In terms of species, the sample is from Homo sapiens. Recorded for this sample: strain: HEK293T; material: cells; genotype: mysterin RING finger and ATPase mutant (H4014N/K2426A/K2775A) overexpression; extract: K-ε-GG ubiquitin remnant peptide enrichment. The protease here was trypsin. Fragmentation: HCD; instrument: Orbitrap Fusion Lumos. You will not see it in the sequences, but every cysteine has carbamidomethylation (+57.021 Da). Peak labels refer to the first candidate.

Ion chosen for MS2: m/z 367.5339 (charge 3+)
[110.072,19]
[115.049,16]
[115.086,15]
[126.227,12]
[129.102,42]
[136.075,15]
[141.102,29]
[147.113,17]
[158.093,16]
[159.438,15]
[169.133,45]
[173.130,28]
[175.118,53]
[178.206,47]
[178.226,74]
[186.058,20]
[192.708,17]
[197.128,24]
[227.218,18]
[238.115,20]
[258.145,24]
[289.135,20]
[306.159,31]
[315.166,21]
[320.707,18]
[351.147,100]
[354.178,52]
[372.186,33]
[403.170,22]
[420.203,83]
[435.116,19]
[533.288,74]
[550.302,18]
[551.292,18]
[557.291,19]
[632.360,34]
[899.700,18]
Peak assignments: 175.12 -> y1, 306.16 -> y2, 420.20 -> y3, 533.29 -> y4, 632.36 -> y5, 372.19 -> b2, 158.09 -> y1-NH3, 289.14 -> y2-NH3, 403.17 -> y3-NH3, 354.18 -> b2-H2O, 550.30 -> b4-H2O, 551.29 -> b4-NH3
Candidate: EK(+114.04)PVLNMR, confident
Elemental formula: C46H81N15O14S
Precursor mass error: -0.9 ppm
Intensity explained: 40%
Bond coverage: 6 of 7
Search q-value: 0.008
Protein match: Chromatin assembly factor 1 subunit B (CHAF1B, Q13112)
Position in protein: 386-393
Organism: Homo sapiens
Residues the ladder does not order: E1-K2